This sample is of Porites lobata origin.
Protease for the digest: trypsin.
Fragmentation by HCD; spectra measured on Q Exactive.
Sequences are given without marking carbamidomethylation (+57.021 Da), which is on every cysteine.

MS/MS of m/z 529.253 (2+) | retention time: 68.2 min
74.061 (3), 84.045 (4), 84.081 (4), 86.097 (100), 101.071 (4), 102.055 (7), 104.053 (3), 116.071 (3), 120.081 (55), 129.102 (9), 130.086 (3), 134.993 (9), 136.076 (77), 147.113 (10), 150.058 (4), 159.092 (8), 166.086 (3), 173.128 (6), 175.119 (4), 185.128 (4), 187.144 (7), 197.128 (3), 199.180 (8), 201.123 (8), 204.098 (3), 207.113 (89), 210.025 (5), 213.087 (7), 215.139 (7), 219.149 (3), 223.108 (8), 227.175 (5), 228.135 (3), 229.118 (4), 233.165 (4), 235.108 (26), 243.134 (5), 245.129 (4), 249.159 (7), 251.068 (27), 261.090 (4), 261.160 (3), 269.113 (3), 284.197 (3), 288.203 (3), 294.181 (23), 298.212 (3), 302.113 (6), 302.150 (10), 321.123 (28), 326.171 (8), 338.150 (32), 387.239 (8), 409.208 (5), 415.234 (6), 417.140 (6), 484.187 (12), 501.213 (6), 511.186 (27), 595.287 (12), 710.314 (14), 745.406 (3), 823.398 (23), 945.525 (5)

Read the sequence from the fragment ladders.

The precursor ion (m/z 529.253, charge 2+) has a neutral mass of 1056.491 Da.

Take water plus a proton (19.018) as the start and read the y series from the C-terminus:
y1 147.113: +128.095 = K
y2 294.181: +147.068 = F
y3 409.208: +115.027 = D
y4 595.287: +186.079 = W
y5 710.314: +115.027 = D
y6 823.398: +113.084 = L/I
MH+ - last y ion: 234.10 = a gap that could be A + Y, or F + S, or H + P

Result: [gap 234.10]LDWDFK, incomplete where a mass is shown. L = Leu or Ile.

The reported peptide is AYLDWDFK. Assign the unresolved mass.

234.10: AY, 234.100 by calculation
Whole peptide: calculated 1056.492 Da, measured 1056.491.

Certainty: 0.99
Fragment assignments:
Imm-K-NH3: 84.081
Imm-L/I: 86.097
Imm-F: 120.081
y1-H2O: 129.102
y1-NH3: 130.086
Imm-Y: 136.076
y1: 147.113
Imm-W: 159.092
LD-CO internal: 201.123
a2: 207.113
LD internal: 229.118
b2: 235.108
y2: 294.181
DW internal: 302.113
y3: 409.208
DWD internal: 417.140
y4: 595.287
y5: 710.314
y6: 823.398